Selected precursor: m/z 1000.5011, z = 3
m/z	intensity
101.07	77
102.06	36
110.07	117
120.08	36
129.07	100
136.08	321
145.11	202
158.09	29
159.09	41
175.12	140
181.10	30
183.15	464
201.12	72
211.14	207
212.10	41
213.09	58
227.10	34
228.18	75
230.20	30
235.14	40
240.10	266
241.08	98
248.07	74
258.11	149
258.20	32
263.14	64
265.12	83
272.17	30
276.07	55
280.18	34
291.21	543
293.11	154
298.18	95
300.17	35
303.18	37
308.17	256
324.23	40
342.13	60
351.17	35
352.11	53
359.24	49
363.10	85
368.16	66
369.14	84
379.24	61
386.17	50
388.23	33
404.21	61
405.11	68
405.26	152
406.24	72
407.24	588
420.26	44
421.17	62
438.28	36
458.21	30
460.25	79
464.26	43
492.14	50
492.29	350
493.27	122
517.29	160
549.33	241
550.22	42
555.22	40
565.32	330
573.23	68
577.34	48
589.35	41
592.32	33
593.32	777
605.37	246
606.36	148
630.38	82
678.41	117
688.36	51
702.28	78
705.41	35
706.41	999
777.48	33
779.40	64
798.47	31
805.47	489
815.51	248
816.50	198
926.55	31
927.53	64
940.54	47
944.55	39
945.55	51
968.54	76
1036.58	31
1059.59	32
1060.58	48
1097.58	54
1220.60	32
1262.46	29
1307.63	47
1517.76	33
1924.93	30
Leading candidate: no peptide assigned
Precursor neutral mass: 2998.481 Da

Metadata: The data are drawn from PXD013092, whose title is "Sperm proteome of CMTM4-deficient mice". The sample comes from Mus musculus. Sample conditions: material: sperm; itraq mix: Cmtm4 knockout and wild type. Enzyme used for proteolysis: trypsin. Spectra from Q Exactive.